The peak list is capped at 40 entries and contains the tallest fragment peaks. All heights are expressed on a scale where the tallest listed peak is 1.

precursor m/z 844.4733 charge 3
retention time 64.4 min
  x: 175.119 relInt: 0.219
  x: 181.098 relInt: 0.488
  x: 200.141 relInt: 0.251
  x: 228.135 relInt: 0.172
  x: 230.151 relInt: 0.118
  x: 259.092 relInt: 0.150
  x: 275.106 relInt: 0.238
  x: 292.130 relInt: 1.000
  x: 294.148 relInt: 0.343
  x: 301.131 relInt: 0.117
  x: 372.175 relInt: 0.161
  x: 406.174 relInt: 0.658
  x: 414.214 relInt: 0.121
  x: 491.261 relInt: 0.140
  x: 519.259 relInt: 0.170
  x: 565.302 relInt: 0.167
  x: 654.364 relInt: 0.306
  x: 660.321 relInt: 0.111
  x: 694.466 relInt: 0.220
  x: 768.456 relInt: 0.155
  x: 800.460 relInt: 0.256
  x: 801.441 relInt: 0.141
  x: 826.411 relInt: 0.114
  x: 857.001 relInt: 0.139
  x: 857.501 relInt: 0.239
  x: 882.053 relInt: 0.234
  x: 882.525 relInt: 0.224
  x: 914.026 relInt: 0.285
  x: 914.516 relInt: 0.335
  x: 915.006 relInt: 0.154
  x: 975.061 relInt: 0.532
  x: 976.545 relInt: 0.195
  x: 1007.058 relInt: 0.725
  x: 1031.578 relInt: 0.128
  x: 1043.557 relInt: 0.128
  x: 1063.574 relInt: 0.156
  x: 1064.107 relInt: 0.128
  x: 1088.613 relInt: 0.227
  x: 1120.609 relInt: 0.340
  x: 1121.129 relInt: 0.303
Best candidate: YQNIWNINLQLRPSLITGIM[Oxidation]K, 90%
Formula: C115H187N31O31S | Calculated monoisotopic mass: 2530.3730 Da | Bonds covered: 8 of 20 | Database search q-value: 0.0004 | Precursor neutral mass: 2530.398 Da | Order not shown by the fragments: Y1-Q2, N8-I16, T17-I19, M20-K21
Interpreted peaks: NI-CO internal 200.141; NI internal 228.135; y(2)-CH4SO 230.151; b(2)-NH3 275.106; b(2) 292.130; y(2) 294.148; WN internal 301.131; b(3) 406.174; NIW internal 414.214; a(4) 491.261; b(4) 519.259; y(5) 565.302; y(14)(2+) 800.460; y(15)(2+) 857.001; y(15)(2+) M+1 857.501; y(16)(2+) 914.026; b(16)-H2O(2+) 975.061; y(17)(2+) 1007.058

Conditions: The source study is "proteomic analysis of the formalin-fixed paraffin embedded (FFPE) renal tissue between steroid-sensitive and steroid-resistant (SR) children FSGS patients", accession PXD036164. Sampled organism(s): Homo sapiens. Sample conditions: material: kidney biopsy, formalin-fixed paraffin-embedded; clinical group: focal segmental glomerulosclerosis (children). The digest was prepared with trypsin. MS instrument: Q Exactive HF | fragmentation: HCD.